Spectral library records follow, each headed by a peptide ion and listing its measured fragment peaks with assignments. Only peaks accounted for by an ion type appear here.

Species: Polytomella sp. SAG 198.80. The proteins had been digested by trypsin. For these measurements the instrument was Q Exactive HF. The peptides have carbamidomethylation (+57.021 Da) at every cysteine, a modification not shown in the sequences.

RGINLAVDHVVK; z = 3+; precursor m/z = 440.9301
110.072	12	imm(H)
129.102	16	y1-H2O
147.113	8	y1
327.213	19	b3
345.248	8	y3
352.162	62	internal VDH
424.231	7	b4-NH3
451.231	55	internal VDHV
482.309	15	y4
488.769	11	b9^2+
526.346	89	a5
554.340	100	b5
625.378	42	b6
696.400	58	y6
724.442	16	b7
767.446	36	y7
839.473	62	b8
Match confidence: 99%

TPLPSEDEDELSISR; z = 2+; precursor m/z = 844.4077
199.108	2	b2
312.193	1	b3
575.348	2	y5
673.230	1	internal PSEDED
688.813	10	y12^2+
704.393	6	y6
745.351	1	y13^2+
819.423	4	y7
835.407	3	p-H2O^2+
931.441	1	y8-NH3
948.470	9	y8
1063.492	12	y9
1174.526	4	y10-H2O
1192.541	12	y10
1279.565	23	y11
1376.616	100	y12
Match confidence: 99%

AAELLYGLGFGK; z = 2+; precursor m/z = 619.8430
115.087	4	a2
120.081	6	imm(F)
129.102	4	y1-H2O
136.076	5	imm(Y)
143.081	10	b2
143.117	2	internal GL-CO
147.113	3	y1
171.113	2	internal GL
186.124	2	y2-H2O
204.134	7	y2
215.139	4	internal EL-CO
228.134	3	internal GLG
243.133	5	internal EL
272.124	23	b3
314.170	4	internal AEL
333.191	3	y3-H2O
351.202	11	y3
357.212	3	a4
375.202	2	internal GLGF
385.207	11	b4
391.197	2	y4-NH3
408.223	28	y4
521.308	16	y5
578.329	58	y6
741.391	100	y7
854.477	62	y8
967.557	31	y9
Match confidence: 99%

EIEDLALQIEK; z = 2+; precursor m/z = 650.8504
129.102	16	y1-H2O
147.112	12	y1
215.138	66	a2
225.122	13	b2-H2O
243.132	25	b2
258.144	9	y2-H2O
276.155	9	y2
313.185	12	internal ALQ
354.166	12	b3-H2O
358.161	12	internal IED
389.239	18	y3
469.189	30	b4-H2O
500.272	37	y4-NH3
517.295	23	y4
630.379	66	y5
701.416	100	y6
814.494	46	y7
929.523	81	y8
1058.573	99	y9
Match confidence: 99%